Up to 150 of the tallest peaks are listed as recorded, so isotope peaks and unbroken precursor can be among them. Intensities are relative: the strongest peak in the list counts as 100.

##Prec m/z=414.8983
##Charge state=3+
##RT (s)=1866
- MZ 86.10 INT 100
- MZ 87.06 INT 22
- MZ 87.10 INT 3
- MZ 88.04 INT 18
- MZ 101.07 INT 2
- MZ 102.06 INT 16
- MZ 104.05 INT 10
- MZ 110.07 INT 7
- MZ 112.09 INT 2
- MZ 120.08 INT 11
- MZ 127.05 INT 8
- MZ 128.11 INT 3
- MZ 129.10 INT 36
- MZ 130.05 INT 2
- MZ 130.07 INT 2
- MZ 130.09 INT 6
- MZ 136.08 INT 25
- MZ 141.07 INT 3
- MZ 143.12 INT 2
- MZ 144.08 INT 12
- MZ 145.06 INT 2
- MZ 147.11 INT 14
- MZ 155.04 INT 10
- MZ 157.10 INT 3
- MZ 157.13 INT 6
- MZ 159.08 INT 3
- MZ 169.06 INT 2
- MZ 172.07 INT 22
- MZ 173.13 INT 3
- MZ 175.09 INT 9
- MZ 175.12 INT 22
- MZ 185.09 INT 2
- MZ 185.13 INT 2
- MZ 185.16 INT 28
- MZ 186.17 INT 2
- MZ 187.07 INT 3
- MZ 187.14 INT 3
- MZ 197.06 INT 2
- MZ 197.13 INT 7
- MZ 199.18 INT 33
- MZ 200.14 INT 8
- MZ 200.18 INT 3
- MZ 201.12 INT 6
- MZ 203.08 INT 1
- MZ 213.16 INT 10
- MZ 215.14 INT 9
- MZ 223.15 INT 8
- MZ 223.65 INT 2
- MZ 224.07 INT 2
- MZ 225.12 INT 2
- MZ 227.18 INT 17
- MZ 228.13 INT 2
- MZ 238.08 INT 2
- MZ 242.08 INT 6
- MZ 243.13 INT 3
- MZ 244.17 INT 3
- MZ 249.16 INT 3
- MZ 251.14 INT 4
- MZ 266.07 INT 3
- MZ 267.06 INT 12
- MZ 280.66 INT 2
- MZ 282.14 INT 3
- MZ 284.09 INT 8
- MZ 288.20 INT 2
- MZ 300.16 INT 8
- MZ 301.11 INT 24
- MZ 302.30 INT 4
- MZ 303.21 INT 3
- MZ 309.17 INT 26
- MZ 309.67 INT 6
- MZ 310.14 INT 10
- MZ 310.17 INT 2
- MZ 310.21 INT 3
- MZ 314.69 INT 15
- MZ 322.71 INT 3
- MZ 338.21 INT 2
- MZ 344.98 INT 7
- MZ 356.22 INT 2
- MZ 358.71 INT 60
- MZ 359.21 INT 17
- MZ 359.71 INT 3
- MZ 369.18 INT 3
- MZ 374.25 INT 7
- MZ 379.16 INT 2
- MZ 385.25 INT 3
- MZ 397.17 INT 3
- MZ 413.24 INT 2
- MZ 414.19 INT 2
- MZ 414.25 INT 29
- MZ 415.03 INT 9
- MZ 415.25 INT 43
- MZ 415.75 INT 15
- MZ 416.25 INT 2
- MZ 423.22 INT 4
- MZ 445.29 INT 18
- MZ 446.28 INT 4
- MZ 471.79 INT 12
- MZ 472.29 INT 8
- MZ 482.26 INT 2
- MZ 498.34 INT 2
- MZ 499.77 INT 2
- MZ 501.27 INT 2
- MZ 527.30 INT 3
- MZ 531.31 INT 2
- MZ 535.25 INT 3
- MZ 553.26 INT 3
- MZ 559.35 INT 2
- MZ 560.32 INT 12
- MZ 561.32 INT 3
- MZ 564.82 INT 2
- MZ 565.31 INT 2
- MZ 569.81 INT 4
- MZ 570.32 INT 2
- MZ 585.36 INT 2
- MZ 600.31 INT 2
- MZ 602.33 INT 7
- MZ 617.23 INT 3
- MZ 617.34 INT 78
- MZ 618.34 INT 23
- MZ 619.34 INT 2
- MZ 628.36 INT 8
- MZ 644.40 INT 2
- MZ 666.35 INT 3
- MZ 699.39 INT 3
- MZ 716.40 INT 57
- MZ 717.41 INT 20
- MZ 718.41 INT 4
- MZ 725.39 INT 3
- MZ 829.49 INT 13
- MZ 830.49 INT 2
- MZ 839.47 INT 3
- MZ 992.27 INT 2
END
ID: NGEIIVGDAAKR (confidence 99%)
Chemical formula: C52H91N17O18
Precursor error: +0.2 ppm
Intensity explained: 67%
Cleavages seen: 11 of 11
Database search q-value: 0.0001
Precursor neutral mass: 1241.673 Da
Order taken from the database: none
Ion assignments:
mz,ion
86.10,Imm-L/I
87.06,a1
87.10,Imm-L/I M+1
88.04,Imm-D
102.06,Imm-E
112.09,Imm-R-NH3
129.10,internal VG-CO
144.08,a2
155.04,b2-NH3
157.10,internal VG
159.08,internal GE-CO
169.06,internal GE-H2O
172.07,b2
175.12,y1
185.16,internal IV-CO
186.17,internal IV-CO M+1
187.07,internal GE
199.18,internal II-CO
200.14,internal AK
200.18,internal II-CO M+1
213.16,internal IV
215.14,internal EI-CO
223.15,y4++
223.65,y4++ M+1
225.12,internal EI-H2O
227.18,internal II
243.13,internal EI
280.66,y5++
282.14,internal GEI-H2O
284.09,b3-NH3
300.16,internal GEI
301.11,b3
303.21,y2
309.17,y6++
309.67,y6++ M+1
310.17,y6++ M+2
338.21,internal EII-H2O
356.22,internal EII
358.71,y7++
359.21,y7++ M+1
359.71,y7++ M+2
374.25,y3
397.17,b4-NH3
413.24,internal GEII
445.29,y4
471.79,y9++
560.32,y5
561.32,y5 M+1
564.82,y11++
600.31,y6-NH3
617.34,y6
618.34,y6 M+1
619.34,y6 M+2
666.35,b7-NH3
716.40,y7
717.41,y7 M+1
718.41,y7 M+2
829.49,y8
830.49,y8 M+1

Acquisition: Proteins were cut into peptides with trypsin.